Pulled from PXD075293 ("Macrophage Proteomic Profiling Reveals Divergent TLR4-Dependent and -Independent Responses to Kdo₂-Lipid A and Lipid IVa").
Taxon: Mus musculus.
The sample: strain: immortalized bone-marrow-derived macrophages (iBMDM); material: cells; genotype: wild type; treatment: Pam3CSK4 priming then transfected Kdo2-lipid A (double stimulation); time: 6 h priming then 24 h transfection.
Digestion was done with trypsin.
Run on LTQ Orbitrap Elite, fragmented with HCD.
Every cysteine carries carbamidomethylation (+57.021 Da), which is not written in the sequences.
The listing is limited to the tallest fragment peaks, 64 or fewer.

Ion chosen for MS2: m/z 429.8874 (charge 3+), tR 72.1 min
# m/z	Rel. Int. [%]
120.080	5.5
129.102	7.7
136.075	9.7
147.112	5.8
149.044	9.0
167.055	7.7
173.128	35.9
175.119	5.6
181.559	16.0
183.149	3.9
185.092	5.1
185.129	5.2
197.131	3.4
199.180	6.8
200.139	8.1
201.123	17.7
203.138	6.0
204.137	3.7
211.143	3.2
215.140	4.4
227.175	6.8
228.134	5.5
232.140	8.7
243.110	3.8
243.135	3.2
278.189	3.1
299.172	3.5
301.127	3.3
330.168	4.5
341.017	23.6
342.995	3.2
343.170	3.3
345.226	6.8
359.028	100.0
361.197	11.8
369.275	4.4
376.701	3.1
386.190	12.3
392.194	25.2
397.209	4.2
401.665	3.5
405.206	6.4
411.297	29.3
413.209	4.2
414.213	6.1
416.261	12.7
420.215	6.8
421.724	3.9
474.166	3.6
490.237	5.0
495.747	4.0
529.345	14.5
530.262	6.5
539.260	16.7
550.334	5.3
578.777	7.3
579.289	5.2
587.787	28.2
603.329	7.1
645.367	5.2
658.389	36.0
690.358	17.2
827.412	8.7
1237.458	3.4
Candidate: LPSYHSLEWR
Probability: 0.99
Alternatives: -
Modified residues: none | Backbone bonds with an ion: 9 of 9 | From protein: COMM domain-containing protein 2 (Commd2, Q8BXC6) | Taxon: Mus musculus | Order taken from the database: none
Ion assignments:
136.075,immonium Y
175.119,y1
183.149,a2
211.143,b2
330.168,SLE internal
343.170,b6^2+
361.197,y2
392.194,y9^3+
405.206,y6-H2O^2+
414.213,y6^2+
490.237,y3
495.747,y7^2+
530.262,y8-H2O^2+
539.260,y8^2+
578.777,y9-H2O^2+
587.787,y9^2+
603.329,y4
690.358,y5
827.412,y6